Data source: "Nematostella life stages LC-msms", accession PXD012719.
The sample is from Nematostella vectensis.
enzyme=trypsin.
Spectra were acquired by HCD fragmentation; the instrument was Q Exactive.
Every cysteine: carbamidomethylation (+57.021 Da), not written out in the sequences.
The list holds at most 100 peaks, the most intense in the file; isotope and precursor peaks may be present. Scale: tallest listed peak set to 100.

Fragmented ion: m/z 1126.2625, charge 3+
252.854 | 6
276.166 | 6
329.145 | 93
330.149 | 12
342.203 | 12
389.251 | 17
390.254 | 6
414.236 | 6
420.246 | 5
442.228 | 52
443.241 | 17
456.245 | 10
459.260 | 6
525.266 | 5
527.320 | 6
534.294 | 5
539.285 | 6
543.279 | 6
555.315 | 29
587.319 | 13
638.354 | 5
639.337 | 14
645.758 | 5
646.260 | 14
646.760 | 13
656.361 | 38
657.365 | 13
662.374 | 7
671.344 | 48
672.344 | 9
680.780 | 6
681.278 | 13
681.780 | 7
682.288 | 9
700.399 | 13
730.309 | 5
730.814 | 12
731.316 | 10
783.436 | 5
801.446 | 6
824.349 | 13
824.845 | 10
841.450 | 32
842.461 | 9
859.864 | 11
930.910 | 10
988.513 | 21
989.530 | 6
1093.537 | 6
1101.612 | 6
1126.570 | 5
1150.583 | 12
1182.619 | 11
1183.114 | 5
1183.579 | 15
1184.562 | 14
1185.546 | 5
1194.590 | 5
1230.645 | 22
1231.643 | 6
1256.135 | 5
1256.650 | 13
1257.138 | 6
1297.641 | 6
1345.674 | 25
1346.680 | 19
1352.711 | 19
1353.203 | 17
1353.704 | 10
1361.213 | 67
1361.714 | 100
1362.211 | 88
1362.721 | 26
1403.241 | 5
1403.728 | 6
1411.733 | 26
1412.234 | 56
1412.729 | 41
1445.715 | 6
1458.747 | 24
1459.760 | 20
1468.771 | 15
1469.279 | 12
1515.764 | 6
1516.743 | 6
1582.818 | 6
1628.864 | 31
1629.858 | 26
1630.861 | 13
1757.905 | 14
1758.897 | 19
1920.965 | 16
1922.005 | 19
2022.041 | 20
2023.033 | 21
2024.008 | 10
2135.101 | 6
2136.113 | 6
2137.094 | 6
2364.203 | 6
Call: NVDLLTPLFTQLTYEGLIDELFGIHNTTAK - firm, 99%
Modified residues: none
Molecular formula: C155H242N36O48
Monoisotopic mass: 3375.7602 Da
Share of listed intensity explained: 74%
Bond coverage: 20 of 29
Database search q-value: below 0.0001
Order not shown by the fragments: N1-D3, P7-L8, T10-Q11, G16-L17, G23-I24, T27-K30
What each peak is:
329.145	b3
330.149	b3 iso1
342.203	internal DLL
414.236	a4
420.246	y4
442.228	b4
459.260	internal TPLF
527.320	a5
534.294	y5
555.315	b5
587.319	internal PLFTQ
638.354	b6-18
639.337	b6-17
656.361	b6
657.365	b6 iso1
671.344	y6
672.344	y6 iso1
700.399	internal PLFTQL
841.450	y8
988.513	y9
1101.612	y10
1182.619	y21^2
1183.114	y21^2 iso1
1230.645	y11
1231.643	y11 iso1
1256.135	y22^2
1345.674	y12
1346.680	y12 iso1
1352.711	y24-17^2
1353.203	y24-17^2 iso1
1353.704	y24-17^2 iso2
1361.213	y24^2
1361.714	y24^2 iso1
1362.211	y24^2 iso2
1362.721	y24^2 iso3
1403.241	y25-17^2
1411.733	y25^2
1412.234	y25^2 iso1
1412.729	y25^2 iso2
1458.747	y13
1459.760	y13 iso1
1628.864	y15
1629.858	y15 iso1
1630.861	y15 iso2
1757.905	y16
1758.897	y16 iso1
1920.965	y17
2022.041	y18
2023.033	y18 iso1
2135.101	y19
2136.113	y19 iso1
2364.203	y21